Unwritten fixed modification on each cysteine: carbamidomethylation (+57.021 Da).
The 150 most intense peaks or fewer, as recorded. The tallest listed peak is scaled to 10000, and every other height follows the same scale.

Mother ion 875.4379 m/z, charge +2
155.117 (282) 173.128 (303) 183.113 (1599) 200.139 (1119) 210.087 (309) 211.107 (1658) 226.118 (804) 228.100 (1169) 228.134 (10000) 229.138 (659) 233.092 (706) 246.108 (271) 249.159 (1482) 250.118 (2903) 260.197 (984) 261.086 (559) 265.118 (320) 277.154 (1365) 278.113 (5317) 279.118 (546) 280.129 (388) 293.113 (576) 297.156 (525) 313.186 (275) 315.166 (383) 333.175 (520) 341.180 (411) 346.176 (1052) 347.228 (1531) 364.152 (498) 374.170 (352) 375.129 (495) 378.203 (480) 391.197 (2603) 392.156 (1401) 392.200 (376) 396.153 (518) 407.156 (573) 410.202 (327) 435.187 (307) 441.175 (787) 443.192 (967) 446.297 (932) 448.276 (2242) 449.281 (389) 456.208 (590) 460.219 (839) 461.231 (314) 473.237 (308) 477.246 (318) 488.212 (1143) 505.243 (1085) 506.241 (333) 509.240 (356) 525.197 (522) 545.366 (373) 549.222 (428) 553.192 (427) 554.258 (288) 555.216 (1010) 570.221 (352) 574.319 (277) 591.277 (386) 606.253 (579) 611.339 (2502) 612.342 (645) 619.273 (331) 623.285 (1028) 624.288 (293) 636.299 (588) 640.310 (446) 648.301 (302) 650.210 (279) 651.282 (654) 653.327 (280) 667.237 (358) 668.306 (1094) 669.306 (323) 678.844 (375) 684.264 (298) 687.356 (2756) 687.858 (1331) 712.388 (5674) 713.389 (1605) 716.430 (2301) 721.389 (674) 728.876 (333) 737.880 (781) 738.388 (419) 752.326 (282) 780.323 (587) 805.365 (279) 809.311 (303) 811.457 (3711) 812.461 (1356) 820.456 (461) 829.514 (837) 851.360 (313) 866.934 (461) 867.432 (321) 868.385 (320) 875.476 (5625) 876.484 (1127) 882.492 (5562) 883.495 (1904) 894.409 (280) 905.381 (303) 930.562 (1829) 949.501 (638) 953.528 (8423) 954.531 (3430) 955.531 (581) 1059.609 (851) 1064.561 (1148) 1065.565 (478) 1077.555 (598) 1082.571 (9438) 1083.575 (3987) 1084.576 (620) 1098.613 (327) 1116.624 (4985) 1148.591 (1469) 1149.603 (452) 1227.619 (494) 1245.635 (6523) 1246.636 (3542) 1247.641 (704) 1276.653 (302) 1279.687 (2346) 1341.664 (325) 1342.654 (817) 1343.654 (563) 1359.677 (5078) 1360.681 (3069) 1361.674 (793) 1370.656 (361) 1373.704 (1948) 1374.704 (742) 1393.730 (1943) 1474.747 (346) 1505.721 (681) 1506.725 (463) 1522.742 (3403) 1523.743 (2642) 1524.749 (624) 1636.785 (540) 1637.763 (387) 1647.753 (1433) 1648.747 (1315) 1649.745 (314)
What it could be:
1. INYNYEAAVTYTSLK (99%)
Cleavages seen: 13 of 14
Protein match: Flagellin (flaA, O67803)
Taxon: Aquifex aeolicus
Order not fixed by the main ion series: L14-K15
Annotation: 200.139 = a2, 211.107 = b2-NH3, 228.134 = b2, 229.138 = b2 iso1, 250.118 = int NY-CO, 260.197 = y2, 265.118 = int TY, 278.113 = int NY, 279.118 = int NY iso1, 293.113 = int YE, 347.228 = y3, 364.152 = int YEA, 374.170 = b3-NH3, 391.197 = b3, 392.156 = int NYN, 392.200 = b3 iso1, 407.156 = int NYE, 435.187 = int YEAA, 441.175 = int YNY, 448.276 = y4, 449.281 = y4 iso1, 477.246 = a4, 488.212 = b4-NH3, 505.243 = b4, 506.241 = b4 iso1, 555.216 = int NYNY, 570.221 = int YNYE, 611.339 = y5, 612.342 = y5 iso1, 640.310 = a5, 651.282 = b5-NH3, 668.306 = b5, 669.306 = b5 iso1, 712.388 = y6, 713.389 = y6 iso1, 780.323 = b6-NH3, 811.457 = y7, 812.461 = y7 iso1, 851.360 = b7-NH3, 868.385 = b7, 882.492 = y8, 883.495 = y8 iso1, 953.528 = y9, 954.531 = y9 iso1, 955.531 = y9 iso2, 1064.561 = y10-H2O, 1065.565 = y10-H2O iso1, 1082.571 = y10, 1083.575 = y10 iso1, 1084.576 = y10 iso2, 1227.619 = y11-H2O, 1245.635 = y11, 1246.636 = y11 iso1, 1247.641 = y11 iso2, 1341.664 = y12-H2O, 1342.654 = y12-NH3, 1343.654 = y12-NH3 iso1, 1359.677 = y12, 1360.681 = y12 iso1, 1361.674 = y12 iso2, 1505.721 = y13-NH3, 1506.725 = y13-NH3 iso1, 1522.742 = y13, 1523.743 = y13 iso1, 1524.749 = y13 iso2, 1636.785 = y14
Likely interfering peptide: YLTPQAQEVFLQADK (2+), giving 277.154 = b2, 333.175 = y3, 378.203 = b3, 574.319 = y5, 721.389 = y6, 820.456 = y7, 949.501 = y8, 1077.555 = y9, 1148.591 = y10, 1276.653 = y11, 1373.704 = y12, 1474.747 = y13

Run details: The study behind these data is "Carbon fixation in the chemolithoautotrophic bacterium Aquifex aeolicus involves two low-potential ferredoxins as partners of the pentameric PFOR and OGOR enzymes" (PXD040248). Organism of origin: Aquifex aeolicus. Sample details: strain: VF5; material: cells; medium: SME mineral medium with thiosulfate under H2/CO2; time: late exponential phase; extract: total protein extract (5% SDS), S-Trap digestion. The protease used was trypsin. Acquisition: HCD on Q Exactive.